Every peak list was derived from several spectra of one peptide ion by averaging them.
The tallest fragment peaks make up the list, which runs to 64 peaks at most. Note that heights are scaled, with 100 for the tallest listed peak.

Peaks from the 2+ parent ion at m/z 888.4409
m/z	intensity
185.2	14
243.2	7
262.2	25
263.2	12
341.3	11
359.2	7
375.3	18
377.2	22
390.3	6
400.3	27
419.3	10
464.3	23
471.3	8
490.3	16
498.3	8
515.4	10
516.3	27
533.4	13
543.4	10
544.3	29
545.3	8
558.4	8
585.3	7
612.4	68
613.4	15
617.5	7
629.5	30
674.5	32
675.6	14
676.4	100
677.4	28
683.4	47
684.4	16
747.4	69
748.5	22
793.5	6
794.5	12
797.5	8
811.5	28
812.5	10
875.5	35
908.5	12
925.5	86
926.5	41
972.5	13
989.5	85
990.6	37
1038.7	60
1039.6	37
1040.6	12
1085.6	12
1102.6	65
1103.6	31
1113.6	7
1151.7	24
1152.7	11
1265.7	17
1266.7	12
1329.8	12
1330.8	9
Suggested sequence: IADFNLLNQAPDM[Oxidation]AAR
Probability correct: 0.99
PTMs: oxidation on M13
Chemical formula: C76H122N22O25S
Monoisotopic mass: 1774.8672 Da
Matched intensity: 46%
Backbone bonds with an ion: 8 of 15
Order not shown by the fragments: I1-A2, D3-F4, N5-L6, P11-D12, M13-R16
Peak annotations: 464.3 is y4, 676.4 is y6 +PD, 747.4 is y7 +A, 875.5 is y8 +Q, 989.5 is y9 +N, 1102.6 is y10 +L, 1329.8 is y12 +NL, 185.2 is b2 +IA, 674.5 is b6, 972.5 is y9-NH3, 1085.6 is y10-NH3, 543.4 is b5-H2O, 544.3 is b5-NH3, 419.3 is a4, 533.4 is a5, 545.3 is b5-NH3 M+1, 675.6 is b6 M+1, 677.4 is y6 M+1, 748.5 is y7 M+1, 990.6 is y9 M+1, 1103.6 is y10 M+1, 1330.8 is y12 M+1

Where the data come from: The sample was obtained from Zea mays. Fragmented using HCD. Fragments were measured at unit resolution, so match them within 0.5 m/z.